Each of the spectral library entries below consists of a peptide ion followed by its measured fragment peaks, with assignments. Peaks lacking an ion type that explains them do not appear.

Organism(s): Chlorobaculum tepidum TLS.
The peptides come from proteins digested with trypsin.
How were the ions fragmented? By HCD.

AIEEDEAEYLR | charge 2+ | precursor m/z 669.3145
185.128 34 b2
201.087 4 EA internal
215.139 4 IE-CO internal
231.097 5 EE-CO internal
241.081 10 EE-H2O internal
243.133 5 IE internal
245.076 8 ED internal
259.092 5 EE internal
271.177 4 y2-NH3
288.202 9 y2
314.171 6 b3
316.116 5 DEA internal
356.109 10 EED-H2O internal
374.119 3 EED internal
434.238 5 y3-NH3
451.266 24 y3
562.295 4 y4-H2O
580.308 19 y4
651.345 36 y5
762.377 6 y6-H2O
780.386 35 y6
895.415 48 y7
1006.444 8 y8-H2O
1024.456 58 y8
1135.489 20 y9-H2O
1153.499 100 y9
How sure: 99%

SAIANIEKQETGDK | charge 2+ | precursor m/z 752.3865
272.160 60 b3
319.162 17 y3
420.207 32 y4
457.240 18 b5
549.254 34 y5
616.808 37 y11^2
659.295 22 y6-H2O
673.354 18 y12^2
677.314 31 y6
805.404 69 y7
916.441 26 y8-H2O
934.448 63 y8
1047.535 42 y9
1161.573 65 y10
1215.579 44 y11-NH3
1232.610 100 y11
How sure: 99%